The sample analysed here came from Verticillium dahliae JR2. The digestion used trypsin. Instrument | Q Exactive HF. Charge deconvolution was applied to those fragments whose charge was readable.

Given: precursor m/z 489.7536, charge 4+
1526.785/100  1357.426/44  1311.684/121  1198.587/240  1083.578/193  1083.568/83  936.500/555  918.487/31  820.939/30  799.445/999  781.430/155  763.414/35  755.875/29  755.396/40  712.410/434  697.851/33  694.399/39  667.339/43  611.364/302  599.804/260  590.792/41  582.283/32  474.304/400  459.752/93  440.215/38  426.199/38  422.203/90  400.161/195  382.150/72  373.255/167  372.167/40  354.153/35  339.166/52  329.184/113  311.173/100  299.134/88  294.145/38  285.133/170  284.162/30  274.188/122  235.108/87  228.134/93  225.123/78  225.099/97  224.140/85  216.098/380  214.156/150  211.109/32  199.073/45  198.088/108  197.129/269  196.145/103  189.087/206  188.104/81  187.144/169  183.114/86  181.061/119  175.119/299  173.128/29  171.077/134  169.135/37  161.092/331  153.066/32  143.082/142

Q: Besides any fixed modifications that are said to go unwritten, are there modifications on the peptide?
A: No, nothing to report.

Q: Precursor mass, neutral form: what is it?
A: Neutral mass = 4 × (m/z − 1.00728) = 1954.985 Da.

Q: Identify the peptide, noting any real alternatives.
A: TSQLNTIDFHSTHTVVR
Conf.: 0.99

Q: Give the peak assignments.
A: 799.45: y7, 936.50: y8, 712.41: y6, 474.30: y4, 216.10: internal SQ, 161.09: a2, 611.36: y5, 175.12: y1, 599.80: y10(2+), 1198.59: y10, 189.09: b2, 400.16: internal DFH, 285.13: internal FH, 373.26: y3, 781.43: y7-18, 171.08: b2-18, 274.19: y2, 1311.68: y11, 329.18: internal SQL, 198.09: internal SQ-18, 311.17: internal SQL-18, 1526.79: y13, 225.10: internal HS, 228.13: internal LN, 459.75: y8-18(2+), 299.13: b3-18, 1083.57: y9, 188.10: internal SQ-28, 590.79: y10-18(2+), 372.17: internal FHS, 694.40: y6-18, 918.49: y8-18

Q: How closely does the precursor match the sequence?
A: With a calculated m/z of 489.7538, the error comes to -0.4 ppm.